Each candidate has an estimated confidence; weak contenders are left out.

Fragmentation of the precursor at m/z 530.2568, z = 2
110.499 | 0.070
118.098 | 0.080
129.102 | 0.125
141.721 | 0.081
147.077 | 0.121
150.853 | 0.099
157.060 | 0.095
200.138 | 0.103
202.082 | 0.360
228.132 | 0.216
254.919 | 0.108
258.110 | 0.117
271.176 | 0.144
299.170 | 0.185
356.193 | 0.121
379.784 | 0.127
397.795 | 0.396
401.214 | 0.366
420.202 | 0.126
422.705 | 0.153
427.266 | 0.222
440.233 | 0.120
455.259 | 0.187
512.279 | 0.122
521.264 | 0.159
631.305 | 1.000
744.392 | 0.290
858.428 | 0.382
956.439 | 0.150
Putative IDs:
  NSNITEPER: near certain, 99%
Molecular formula: C42H70N14O18 | Monoisotopic mass: 1058.4993 Da | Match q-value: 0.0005 | Neutral mass: 1058.499 Da | Order not fixed by the main ion series: N1-S2, T5-E6, P7-R9
Annotation: 200.138 [int NI-CO], 202.082 [b2], 228.132 [int NI], 401.214 [y3], 631.305 [y5], 744.392 [y6], 858.428 [y7]

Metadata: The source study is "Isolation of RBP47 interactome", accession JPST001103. Sample: Arabidopsis thaliana. Experimental condition: material: leaf; extract: anti-GFP immunoprecipitate, on-bead tryptic digest. Protease: trypsin. Mass spectrometer: LTQ Orbitrap.